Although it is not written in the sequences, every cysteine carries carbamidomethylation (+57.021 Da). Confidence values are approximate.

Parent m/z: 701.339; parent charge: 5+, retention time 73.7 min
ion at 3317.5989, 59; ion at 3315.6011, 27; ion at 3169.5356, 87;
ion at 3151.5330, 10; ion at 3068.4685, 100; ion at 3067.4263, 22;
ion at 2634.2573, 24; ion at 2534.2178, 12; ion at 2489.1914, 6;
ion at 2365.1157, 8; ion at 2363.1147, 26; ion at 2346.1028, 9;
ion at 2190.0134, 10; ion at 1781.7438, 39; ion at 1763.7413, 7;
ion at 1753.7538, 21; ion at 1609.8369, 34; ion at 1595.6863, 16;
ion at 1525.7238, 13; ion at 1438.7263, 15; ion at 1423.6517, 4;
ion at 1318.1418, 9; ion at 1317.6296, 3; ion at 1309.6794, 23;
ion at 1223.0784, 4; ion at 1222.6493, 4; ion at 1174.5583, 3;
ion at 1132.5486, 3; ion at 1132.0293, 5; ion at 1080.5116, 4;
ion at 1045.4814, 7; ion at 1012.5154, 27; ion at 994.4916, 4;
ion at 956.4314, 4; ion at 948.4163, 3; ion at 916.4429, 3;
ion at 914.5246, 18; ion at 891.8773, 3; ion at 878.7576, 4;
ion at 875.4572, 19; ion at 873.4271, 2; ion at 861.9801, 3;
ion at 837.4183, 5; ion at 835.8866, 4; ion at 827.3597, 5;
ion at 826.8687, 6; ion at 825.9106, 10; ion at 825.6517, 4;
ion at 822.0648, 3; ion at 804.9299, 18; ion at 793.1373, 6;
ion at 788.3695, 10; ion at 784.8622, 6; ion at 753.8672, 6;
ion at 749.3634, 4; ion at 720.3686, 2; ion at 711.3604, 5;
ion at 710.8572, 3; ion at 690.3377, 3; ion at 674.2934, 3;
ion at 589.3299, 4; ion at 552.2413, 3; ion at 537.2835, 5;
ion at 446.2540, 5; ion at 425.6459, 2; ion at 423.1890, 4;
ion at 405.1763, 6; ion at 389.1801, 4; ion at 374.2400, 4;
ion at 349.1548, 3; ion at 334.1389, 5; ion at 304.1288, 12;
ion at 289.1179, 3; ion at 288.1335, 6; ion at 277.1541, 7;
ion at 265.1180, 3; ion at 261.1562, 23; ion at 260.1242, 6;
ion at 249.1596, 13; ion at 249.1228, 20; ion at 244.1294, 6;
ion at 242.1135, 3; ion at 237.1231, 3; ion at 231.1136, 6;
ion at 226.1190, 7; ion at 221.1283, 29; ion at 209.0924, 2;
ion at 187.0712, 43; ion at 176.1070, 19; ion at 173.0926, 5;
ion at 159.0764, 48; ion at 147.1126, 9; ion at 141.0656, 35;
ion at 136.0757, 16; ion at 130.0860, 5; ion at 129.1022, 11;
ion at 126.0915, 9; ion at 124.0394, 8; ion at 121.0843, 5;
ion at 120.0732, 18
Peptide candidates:
#1 GEFTGTYITAVTATS(ph)NEIKESPLHGTQNTINK (prob. 0.30)
#2 GEFTGT(ph)YITAVTATSNEIKESPLHGTQNTINK (prob. 0.15)
#3 GEFTGTY(ph)ITAVTATSNEIKESPLHGTQNTINK (prob. 0.15)
#4 GEFTGTYIT(ph)AVTATSNEIKESPLHGTQNTINK (prob. 0.10)
#5 something else (prob. 0.30)
The doubt is over which residue is modified.
Measured neutral mass: 3501.659 Da
Peak labels (top candidate): {"y28": 3068.4685, "y29": 3169.5356, "a2": 159.0764, "b2": 187.0712, "y30-H3PO4++": 1609.8369, "int(FT-CO)": 221.1283, "y9": 1012.5154, "y21": 2363.1147, "y24": 2634.2573, "y2": 261.1562, "y12": 1309.6794, "int(FT)": 249.1228, "y8": 875.4572, "imm(Y)": 136.0757, "y13": 1438.7263, "int(YI-CO)": 249.1596, "y28-H2O++": 1525.7238, "y1-H2O": 129.1022, "y29-H2O": 3151.5330, "y21+++": 788.3695, "y21-NH3": 2346.1028, "y1": 147.1126, "y18++": 1045.4814, "int(YI)": 277.1541, "int(FT-H2O)": 231.1136, "int(TGT)": 260.1242, "y2-NH3": 244.1294, "b3": 334.1389, "y1-NH3": 130.0860, "int(TA)": 173.0926, "y13-NH3++": 711.3604, "y24+++": 878.7576, "y22-NH3++": 1223.0784, "y11": 1222.6493, "int(TGTY)": 423.1890, "y5": 589.3299, "y9-H2O": 994.4916, "y3": 374.2400, "int(TGT-H2O)": 242.1135, "int(TY)": 265.1180, "y25+++": 916.4429, "y24++": 1317.6296, "int(TY-CO)": 237.1231, "y13-H2O++": 710.8572}

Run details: Species in the dataset: Homo sapiens and Mus musculus. Peptides were generated by digestion with trypsin. The mass spectrometer was Q Exactive.